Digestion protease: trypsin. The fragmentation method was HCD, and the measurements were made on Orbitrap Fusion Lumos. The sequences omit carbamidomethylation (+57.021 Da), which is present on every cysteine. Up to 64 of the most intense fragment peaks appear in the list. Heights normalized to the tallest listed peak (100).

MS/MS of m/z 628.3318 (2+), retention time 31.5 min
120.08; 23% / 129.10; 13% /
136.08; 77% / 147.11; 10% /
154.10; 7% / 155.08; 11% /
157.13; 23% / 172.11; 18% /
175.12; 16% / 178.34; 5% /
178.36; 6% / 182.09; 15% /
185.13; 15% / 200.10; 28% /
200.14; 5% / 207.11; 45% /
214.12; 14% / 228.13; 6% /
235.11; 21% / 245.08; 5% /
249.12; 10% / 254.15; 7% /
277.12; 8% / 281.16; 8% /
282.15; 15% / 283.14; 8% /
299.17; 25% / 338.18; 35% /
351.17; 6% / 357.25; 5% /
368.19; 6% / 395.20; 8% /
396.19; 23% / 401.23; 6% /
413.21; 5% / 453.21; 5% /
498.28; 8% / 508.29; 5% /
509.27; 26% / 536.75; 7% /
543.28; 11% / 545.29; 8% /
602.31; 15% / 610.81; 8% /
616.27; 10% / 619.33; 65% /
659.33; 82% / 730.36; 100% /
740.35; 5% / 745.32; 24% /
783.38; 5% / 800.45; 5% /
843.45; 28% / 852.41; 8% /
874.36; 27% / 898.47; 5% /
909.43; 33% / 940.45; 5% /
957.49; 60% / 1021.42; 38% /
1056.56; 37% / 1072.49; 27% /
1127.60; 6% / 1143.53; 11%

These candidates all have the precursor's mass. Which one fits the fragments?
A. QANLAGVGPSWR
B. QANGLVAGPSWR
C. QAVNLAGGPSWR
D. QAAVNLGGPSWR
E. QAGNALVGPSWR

QAVNLAGGPSWR (C).

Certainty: 99%
Peak labels:
175.12 → y1
545.29 → y4
602.31 → y5
659.33 → y6
730.36 → y7
843.45 → y8
957.49 → y9
1056.56 → y10
1127.60 → y11
200.10 → b2
299.17 → b3
413.21 → b4
182.09 → b2-H2O
281.16 → b3-H2O
282.15 → b3-NH3
395.20 → b4-H2O
396.19 → b4-NH3
508.29 → b5-H2O
509.27 → b5-NH3
172.11 → a2
619.33 → parent-H2O 2+
155.08 → GP internal
157.13 → LA-CO internal
185.13 → LA internal
200.14 → NL-CO internal
214.12 → VN internal
228.13 → NL internal